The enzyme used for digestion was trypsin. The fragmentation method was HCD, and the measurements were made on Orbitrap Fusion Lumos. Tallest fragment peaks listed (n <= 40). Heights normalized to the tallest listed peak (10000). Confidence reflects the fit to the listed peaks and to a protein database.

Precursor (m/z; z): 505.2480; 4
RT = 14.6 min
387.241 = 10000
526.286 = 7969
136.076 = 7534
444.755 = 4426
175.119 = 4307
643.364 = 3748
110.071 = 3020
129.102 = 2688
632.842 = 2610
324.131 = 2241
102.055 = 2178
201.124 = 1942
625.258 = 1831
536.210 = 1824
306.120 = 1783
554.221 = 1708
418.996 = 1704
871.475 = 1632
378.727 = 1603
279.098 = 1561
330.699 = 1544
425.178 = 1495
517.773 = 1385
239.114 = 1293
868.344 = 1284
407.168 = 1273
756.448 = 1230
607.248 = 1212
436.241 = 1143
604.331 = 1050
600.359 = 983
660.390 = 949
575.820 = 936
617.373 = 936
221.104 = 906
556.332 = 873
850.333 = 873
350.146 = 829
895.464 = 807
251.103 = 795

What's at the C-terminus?
Residue: arginine (R).

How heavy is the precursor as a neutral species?
2016.963 Da, which is the difference m/z − 1.00728 multiplied by 4.

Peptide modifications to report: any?
Negative.

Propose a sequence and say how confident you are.
GEHTEAEGGVYDISNKRR 0.99

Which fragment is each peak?
E immonium at 102.055; H immonium at 110.071; Y immonium at 136.076; y1 at 175.119; int IS at 201.124; int HT-H2O at 221.104; int HT at 239.114; int YD-CO at 251.103; int YD at 279.098; b3-H2O at 306.120; b3 at 324.131; y5 2+ at 330.699; y6-NH3 2+ at 378.727; y6 2+ at 387.241; b4-H2O at 407.168; b4 at 425.178; y7-NH3 2+ at 436.241; y7 2+ at 444.755; y8-NH3 2+ at 517.773; y8 2+ at 526.286; b5-H2O at 536.210; b5 at 554.221; y4-NH3 at 556.332; y9 2+ at 575.820; y10 2+ at 604.331; b6-H2O at 607.248; b6 at 625.258; y11 2+ at 632.842; y5-NH3 at 643.364; y5 at 660.390; y6-NH3 at 756.448; b9-H2O at 850.333; b9 at 868.344; y7-NH3 at 871.475

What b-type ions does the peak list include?
b3, b4, b5, b6 and b9.

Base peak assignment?
You are looking at y6 2+ at m/z 387.241, which corresponds to the last 6 residues (ISNKRR), charge 2+.